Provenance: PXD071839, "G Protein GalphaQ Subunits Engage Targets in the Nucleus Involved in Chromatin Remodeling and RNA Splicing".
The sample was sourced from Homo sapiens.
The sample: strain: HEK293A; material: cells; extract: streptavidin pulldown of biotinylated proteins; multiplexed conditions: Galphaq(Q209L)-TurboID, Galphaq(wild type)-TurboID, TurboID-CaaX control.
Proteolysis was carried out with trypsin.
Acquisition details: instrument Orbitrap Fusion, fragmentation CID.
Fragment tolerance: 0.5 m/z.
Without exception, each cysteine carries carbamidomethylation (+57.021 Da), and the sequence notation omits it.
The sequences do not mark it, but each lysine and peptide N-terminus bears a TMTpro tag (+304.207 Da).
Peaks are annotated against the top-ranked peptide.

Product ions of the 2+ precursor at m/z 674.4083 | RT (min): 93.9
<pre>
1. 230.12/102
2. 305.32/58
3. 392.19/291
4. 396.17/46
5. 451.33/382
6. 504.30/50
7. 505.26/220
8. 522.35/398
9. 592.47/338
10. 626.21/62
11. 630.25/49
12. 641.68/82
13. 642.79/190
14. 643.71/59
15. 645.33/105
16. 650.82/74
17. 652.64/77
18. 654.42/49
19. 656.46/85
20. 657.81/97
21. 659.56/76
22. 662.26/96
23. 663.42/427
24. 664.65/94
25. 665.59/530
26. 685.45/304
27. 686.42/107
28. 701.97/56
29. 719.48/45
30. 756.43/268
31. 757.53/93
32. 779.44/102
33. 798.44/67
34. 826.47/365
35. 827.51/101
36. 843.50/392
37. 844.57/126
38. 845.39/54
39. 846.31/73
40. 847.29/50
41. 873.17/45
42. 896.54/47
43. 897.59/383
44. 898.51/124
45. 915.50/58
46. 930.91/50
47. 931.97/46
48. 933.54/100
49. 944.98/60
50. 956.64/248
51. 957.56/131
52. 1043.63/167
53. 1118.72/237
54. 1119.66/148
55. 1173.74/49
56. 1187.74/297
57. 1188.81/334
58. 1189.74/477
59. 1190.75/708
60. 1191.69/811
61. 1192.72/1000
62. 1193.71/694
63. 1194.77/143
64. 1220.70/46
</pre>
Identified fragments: {"b1": 392.19, "y1": 451.33, "y2-H2O": 504.30, "b2": 505.26, "y2": 522.35, "b3": 592.47, "b4-H2O": 645.33, "b4": 663.42, "prec-H2O++": 665.59, "y3": 685.45, "y3 13C": 686.42, "y4": 756.43, "y4 13C": 757.53, "a5": 798.44, "b5": 826.47, "b5 13C": 827.51, "y5": 843.50, "y5 13C": 844.57, "b6": 897.59, "b6 13C": 898.51, "y6": 956.64, "y6 13C": 957.56}
Shortlist:
1. SLSAYAK (99%)
PTMs: only the fixed ones | Chemical formula: C49[13C]14H104N10[15N]4O17 | Theoretical neutral mass: 1346.8055 Da | Error: -2.6 ppm | Matched intensity: 43% | Backbone bonds with an ion: 6 of 6 | Observed mass: 1346.802 Da | Order not shown by the fragments: none